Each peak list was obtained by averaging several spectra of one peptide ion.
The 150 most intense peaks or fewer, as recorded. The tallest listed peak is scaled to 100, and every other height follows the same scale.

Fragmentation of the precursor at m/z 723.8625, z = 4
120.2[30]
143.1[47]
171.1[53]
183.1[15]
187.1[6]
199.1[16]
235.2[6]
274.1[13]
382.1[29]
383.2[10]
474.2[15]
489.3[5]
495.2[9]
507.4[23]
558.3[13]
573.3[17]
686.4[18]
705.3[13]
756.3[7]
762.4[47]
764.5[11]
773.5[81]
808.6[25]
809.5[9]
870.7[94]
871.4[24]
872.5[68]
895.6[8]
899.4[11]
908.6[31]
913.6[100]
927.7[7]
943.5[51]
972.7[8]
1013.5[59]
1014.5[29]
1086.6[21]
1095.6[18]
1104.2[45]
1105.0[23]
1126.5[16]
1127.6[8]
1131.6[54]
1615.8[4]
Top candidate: VAIC[+57.0215]ELPFHPISSEWLGGHGGTC[+57.0215]VIR, 0.99
Modified residues: carbamidomethylation on C4 and carbamidomethylation on C23
Formula: C129H198N36O36S2
Calculated monoisotopic mass: 2891.4211 Da
Matched intensity: 55%
Peaks accounted for: 913.6 = y17^2+ | 870.7 = y23^3+ | 1013.5 = y10 | 171.1 = b2 | 143.1 = a2 | 762.4 = y7 | 1104.2 = y20^2+ | 120.2 = F immonium | 1014.5 = y10 iso1 | 808.6 = y15^2+ | 507.4 = y10^2+ | 686.4 = b6 | 573.3 = b5 | 1126.5 = y11 | 274.1 = y4^2+ | 705.3 = y6 | 899.4 = y8 | 1127.6 = y11 iso1 | 1615.8 = y15

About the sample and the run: Species: Zea mays. Which fragmentation method? HCD. Low-resolution MS/MS; allow 0.5 m/z on fragment masses.